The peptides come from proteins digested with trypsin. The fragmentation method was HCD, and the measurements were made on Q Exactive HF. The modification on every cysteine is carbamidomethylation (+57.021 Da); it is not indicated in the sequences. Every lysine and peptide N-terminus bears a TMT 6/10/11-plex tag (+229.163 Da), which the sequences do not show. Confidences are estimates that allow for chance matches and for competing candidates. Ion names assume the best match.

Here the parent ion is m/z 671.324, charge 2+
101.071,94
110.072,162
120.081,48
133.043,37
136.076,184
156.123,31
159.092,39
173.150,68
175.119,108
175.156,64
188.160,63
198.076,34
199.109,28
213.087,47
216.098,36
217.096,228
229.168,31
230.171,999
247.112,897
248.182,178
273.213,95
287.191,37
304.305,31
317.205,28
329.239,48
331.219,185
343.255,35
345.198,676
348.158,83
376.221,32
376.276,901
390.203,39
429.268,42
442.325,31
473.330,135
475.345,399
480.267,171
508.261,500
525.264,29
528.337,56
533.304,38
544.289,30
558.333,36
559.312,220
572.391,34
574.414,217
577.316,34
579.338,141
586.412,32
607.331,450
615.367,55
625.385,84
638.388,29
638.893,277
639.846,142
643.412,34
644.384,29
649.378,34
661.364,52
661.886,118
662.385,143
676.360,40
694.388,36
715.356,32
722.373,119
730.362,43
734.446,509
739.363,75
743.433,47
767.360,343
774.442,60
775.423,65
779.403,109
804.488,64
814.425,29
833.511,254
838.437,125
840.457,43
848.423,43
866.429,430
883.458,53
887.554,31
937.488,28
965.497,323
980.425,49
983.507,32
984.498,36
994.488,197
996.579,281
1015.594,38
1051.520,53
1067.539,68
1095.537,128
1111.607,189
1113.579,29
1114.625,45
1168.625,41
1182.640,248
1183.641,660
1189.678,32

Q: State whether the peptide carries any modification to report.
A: No, none.

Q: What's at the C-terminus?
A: Methionine (M)

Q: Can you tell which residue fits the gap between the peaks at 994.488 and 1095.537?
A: gap=101.049; residue=threonine (T); residue mass=101.048

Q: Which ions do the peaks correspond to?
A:
- y2, 247.112
- y3, 348.158
- b1, 331.219
- b3, 559.312
- b4, 722.373
- b5, 779.403
- b6, 866.429
- b7, 994.488
- b8, 1095.537
- b6-H2O, 848.423
- a6, 838.437
- a8, 1067.539
- Q immonium, 101.071
- Y immonium, 136.076
- intact tag, 230.171

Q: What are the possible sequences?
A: TPMYGSQTPM (confidence 0.99)